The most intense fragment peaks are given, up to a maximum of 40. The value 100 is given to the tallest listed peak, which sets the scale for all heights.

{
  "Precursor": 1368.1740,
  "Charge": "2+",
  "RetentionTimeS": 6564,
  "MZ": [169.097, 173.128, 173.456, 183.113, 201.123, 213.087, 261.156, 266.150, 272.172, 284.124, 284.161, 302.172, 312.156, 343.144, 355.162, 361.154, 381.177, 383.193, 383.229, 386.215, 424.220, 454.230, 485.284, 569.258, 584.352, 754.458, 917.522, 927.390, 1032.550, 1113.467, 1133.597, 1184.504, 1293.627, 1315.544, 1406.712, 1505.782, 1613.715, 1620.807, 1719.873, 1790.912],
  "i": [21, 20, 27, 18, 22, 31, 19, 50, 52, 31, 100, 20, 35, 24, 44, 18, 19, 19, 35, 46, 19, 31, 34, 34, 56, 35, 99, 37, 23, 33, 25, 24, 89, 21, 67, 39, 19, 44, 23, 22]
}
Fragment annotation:
  272.17 y2
  386.22 y3
  485.28 y4
  584.35 y5
  754.46 y7
  917.52 y8
  1032.55 y9
  1133.60 y10
  1293.63 y11
  1406.71 y12
  1505.78 y13
  1620.81 y14
  1719.87 y15
  1790.91 y16
  201.12 b2
  302.17 b3
  183.11 b2-H2O
  284.16 b3-H2O
  383.23 b4-H2O
  173.13 a2
  284.12 internal PGE
  343.14 internal TVC[Carbamidomethyl]-H2O
  355.16 internal PGEA
  361.15 internal TVC[Carbamidomethyl]
  454.23 internal PGEAV
  569.26 internal PGEAVD
Ranking: {"VTTVC[Carbamidomethyl]TPGEAVDVIC[Carbamidomethyl]TDYGIVVNPR": "99%"}
Modified residues: carbamidomethylation on C5 and carbamidomethylation on C15
Chemical formula: C117H191N31O40S2
Monoisotopic mass: 2734.3306 Da
Cleavages seen: 16 of 24
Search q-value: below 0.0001
Protein match: Citrate lyase alpha chain (citF, D5RB15)
Position in protein: 431-455
Organism: Fusobacterium nucleatum
Measured neutral mass: 2734.333 Da
Order not shown by the fragments: V1-T2, V4-E9, G19-I20, P24-R25
Probable second peptide in the scan: VDVPAPDVNTNGQIMAWMQDEYNK (2+, m/z 1368.12): y2 261.16, y3 424.22, y7 927.39, y8 1113.47, y9 1184.50, y10 1315.54, y13 1613.72

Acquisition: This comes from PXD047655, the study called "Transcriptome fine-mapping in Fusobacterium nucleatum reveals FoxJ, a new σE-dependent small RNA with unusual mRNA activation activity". Taxonomy: Fusobacterium nucleatum subsp. nucleatum ATCC 23726. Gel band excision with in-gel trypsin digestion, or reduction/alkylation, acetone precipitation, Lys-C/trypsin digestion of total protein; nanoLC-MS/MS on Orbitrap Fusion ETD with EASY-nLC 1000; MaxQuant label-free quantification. Experimental condition: strain: ATCC 23726; material: cells; genome: NZ_CP028109.1. Enzyme used for proteolysis: trypsin. Precursors were fragmented using HCD; instrument: Orbitrap Fusion.